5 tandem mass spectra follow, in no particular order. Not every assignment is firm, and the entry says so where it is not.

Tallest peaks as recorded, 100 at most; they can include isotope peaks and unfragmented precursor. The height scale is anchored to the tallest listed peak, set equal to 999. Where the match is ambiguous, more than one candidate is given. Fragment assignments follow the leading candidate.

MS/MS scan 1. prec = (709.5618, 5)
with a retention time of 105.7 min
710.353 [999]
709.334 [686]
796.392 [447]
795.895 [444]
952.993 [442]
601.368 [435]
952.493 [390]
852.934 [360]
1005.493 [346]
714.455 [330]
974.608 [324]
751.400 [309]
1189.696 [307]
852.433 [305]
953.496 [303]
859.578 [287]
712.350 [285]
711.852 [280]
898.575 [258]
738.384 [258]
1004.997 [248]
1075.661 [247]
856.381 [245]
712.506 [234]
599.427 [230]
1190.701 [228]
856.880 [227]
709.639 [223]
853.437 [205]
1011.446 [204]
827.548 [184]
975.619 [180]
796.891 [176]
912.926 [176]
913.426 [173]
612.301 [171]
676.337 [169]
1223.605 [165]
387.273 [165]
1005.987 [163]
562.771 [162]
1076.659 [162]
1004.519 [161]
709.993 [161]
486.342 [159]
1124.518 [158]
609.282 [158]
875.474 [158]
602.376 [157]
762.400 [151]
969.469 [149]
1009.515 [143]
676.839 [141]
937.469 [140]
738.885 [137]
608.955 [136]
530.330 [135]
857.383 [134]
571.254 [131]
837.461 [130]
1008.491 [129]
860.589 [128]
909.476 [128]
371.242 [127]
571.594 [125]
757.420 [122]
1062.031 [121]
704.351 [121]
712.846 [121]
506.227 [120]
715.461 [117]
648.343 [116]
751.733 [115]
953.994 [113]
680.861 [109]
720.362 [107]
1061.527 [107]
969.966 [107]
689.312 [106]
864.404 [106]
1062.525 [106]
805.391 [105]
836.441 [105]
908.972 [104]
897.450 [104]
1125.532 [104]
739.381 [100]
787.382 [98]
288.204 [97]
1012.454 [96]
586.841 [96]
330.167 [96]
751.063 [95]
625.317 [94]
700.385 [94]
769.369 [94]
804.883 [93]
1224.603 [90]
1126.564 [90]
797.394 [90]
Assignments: b9++ (506.227), b10++ (562.771), b11++ (612.301), b6+ (648.343), b12++ (676.337), b12++ iso1 (676.839), b13++ (711.852), b13++ iso1 (712.350), b13++ iso2 (712.846), b8+ (864.404), y15-H2O++ (952.493), y15-H2O++ iso1 (952.993), y15-H2O++ iso2 (953.496), y15-H2O++ iso3 (953.994), y16++ (1004.997), y16++ iso1 (1005.493), y16++ iso2 (1005.987), b9+ (1011.446), b9+ iso1 (1012.454), y17++ (1061.527), y17++ iso1 (1062.031), y17++ iso2 (1062.525), b10+ (1124.518), b11+ (1223.605), b11+ iso1 (1224.603)
Putative peptide: FSADKVDTM(ox)IVQAISLLDDLDKE(cam)LNNYIMR
How sure: 0.10
Alternative assignments: FSADKVDTM(ox)IVQAISLLDDLDK(cam)ELNNYIMR, 0.05; FSADKVDTM(ox)IVQAISLLD(cam)DLDKELNNYIMR, 0.05; FSADKVDTM(ox)IVQAISLLDD(cam)LDKELNNYIMR, 0.05; other, 0.75
Too few site-determining ions to place the modification firmly.

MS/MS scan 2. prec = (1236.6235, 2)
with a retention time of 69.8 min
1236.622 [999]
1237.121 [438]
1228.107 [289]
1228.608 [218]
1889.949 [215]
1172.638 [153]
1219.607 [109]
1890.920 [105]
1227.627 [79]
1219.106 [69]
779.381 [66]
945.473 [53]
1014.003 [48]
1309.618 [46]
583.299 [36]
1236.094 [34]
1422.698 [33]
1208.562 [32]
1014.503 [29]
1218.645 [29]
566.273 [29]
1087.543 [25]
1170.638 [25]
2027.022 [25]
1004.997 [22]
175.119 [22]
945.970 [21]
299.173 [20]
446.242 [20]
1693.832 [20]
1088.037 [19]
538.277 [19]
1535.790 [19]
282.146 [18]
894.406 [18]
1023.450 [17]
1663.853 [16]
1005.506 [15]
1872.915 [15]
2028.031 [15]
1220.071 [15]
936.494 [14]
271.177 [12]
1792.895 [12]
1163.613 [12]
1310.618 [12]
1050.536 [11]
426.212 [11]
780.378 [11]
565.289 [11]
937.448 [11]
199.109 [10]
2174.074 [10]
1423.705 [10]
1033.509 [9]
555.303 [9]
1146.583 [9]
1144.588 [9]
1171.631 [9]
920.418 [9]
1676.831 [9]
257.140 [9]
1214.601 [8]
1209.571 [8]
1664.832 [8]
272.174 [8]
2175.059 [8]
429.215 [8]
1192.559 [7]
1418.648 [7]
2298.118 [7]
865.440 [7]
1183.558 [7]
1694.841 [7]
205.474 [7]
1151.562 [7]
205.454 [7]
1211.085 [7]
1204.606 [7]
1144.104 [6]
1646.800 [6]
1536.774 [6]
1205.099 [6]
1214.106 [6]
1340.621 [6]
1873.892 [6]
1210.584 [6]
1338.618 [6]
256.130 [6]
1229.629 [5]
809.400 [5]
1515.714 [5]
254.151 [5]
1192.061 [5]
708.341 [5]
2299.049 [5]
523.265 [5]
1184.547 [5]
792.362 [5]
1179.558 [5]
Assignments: no assignments
Putative peptide: no confident match

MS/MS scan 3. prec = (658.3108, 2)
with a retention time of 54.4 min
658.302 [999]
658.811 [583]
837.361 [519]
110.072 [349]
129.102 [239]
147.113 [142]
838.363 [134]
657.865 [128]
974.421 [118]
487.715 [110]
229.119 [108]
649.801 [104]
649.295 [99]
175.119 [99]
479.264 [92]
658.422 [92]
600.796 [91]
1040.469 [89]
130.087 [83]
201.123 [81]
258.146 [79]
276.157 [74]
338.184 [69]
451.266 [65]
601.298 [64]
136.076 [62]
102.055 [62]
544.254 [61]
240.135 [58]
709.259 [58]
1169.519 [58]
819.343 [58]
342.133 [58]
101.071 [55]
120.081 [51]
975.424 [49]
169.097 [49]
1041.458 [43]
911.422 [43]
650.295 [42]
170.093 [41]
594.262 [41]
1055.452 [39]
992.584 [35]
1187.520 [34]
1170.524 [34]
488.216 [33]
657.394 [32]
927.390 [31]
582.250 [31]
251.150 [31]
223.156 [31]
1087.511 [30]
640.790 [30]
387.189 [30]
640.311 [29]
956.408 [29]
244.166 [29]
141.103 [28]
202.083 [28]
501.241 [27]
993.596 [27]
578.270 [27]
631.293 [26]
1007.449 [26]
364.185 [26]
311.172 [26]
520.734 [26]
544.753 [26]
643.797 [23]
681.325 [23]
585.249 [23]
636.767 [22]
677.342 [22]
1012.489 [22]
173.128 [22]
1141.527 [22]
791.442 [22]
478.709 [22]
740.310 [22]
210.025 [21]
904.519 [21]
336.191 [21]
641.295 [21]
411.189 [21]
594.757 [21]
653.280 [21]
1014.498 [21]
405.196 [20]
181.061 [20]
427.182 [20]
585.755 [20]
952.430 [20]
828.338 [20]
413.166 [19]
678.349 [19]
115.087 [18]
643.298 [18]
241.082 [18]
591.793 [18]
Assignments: imm(E) (102.055), imm(H) (110.072), y1-H2O+ (129.102), y1-NH3+ (130.087), y1+ (147.113), a2+ (201.123), int(LH-CO) (223.156), b2+ (229.119), int(LH) (251.150), y2-H2O+ (258.146), y2+ (276.157), y3-H2O+ (387.189), y3+ (405.196), a4+ (451.266), y8-H2O++ (478.709), b4+ (479.264), y8++ (487.715), y8++ iso1 (488.216), b9++ (520.734), y9++ (544.254), y9++ iso1 (544.753), b10++ (585.249), b10++ iso1 (585.755), y10-H2O++ (591.793), y10++ (600.796), y10++ iso1 (601.298), parent-H2O++ (649.295), parent-NH3++ (649.801), y5+ (653.280), y6+ (740.310), y7-H2O+ (819.343), y7+ (837.361), y7+ iso1 (838.363), b8+ (911.422), y8-H2O+ (956.408), y8+ (974.421), y8+ iso1 (975.424), b9+ (1040.469), y9+ (1087.511), b10+ (1169.519), b10+ iso1 (1170.524)
Putative peptide: DLLHPSPEEEK plus a sodium ion in place of a proton (+21.982 Da), site not determined
How sure: 0.90

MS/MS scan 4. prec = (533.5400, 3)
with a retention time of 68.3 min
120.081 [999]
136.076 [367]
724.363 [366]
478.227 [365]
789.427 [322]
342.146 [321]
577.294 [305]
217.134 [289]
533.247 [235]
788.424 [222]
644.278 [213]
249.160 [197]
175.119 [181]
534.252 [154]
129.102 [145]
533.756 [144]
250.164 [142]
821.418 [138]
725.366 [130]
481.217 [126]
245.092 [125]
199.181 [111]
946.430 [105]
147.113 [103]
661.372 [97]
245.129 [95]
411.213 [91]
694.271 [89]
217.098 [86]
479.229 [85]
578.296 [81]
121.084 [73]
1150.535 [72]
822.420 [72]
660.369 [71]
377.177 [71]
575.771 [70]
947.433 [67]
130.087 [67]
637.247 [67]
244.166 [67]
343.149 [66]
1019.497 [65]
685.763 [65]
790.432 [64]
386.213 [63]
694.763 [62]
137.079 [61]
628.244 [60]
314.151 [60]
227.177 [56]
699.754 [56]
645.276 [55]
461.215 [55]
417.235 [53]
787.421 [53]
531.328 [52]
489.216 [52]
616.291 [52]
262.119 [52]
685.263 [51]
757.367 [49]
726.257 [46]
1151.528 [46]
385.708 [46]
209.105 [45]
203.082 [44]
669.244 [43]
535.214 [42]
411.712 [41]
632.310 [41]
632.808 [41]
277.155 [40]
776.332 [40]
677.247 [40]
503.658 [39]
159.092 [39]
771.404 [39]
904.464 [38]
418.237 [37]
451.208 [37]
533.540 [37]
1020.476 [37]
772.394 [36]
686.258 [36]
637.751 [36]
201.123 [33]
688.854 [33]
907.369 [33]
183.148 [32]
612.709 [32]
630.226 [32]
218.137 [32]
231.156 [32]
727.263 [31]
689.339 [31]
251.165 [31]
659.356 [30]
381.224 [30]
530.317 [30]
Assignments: no assignments
Putative peptide: unassigned

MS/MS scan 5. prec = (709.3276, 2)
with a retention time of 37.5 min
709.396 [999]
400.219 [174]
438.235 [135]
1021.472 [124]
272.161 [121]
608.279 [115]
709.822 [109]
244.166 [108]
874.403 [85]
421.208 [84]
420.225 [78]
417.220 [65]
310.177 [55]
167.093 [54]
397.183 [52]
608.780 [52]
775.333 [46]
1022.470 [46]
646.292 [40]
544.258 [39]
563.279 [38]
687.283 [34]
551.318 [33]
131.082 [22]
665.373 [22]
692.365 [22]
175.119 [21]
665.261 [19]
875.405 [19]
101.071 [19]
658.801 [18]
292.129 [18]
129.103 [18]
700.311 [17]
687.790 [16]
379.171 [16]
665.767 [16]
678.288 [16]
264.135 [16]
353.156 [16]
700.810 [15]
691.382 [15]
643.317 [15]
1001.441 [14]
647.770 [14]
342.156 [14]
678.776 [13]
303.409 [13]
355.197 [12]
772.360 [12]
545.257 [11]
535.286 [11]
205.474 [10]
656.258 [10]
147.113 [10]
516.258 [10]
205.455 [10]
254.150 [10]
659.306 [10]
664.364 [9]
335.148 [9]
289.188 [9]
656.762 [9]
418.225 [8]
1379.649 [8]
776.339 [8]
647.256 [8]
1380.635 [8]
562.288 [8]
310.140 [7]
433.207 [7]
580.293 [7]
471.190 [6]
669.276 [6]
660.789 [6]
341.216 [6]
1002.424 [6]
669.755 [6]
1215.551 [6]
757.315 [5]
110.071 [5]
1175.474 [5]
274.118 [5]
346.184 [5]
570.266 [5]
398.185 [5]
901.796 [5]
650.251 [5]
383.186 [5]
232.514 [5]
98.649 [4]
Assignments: imm(H) (110.071), y1+ (175.119), y3+ (346.184), b3-H2O+ (379.171), b3+ (397.183), b3+ iso1 (398.185), y4+ (417.220), y4+ iso1 (418.225), int(FVEG) (433.207), a4+ (516.258), b4+ (544.258), b4+ iso1 (545.257), int(H(cam)FVE) (570.266), y11++ (608.279), y11++ iso1 (608.780), b5+ (643.317), y7+ (646.292), y12++ (658.801), y12++ iso1 (659.306), y8-H2O+ (757.315), b6+ (772.360), y8+ (775.333), y8+ iso1 (776.339), y9+ (874.403), y9+ iso1 (875.405), b9+ (1001.441), y10+ (1021.472), y10+ iso1 (1022.470), y11+ (1215.551)
Putative peptide: TTH(cam)FVEGGDAGNR
How sure: 0.90

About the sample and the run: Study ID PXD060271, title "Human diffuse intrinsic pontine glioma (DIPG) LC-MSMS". Sample: Homo sapiens. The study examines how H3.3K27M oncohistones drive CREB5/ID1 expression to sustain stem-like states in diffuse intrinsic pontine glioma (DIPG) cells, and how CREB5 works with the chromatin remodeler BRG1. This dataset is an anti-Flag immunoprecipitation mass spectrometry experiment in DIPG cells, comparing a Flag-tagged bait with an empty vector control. The protease here was trypsin. Fragmentation: HCD; instrument: Q Exactive HF.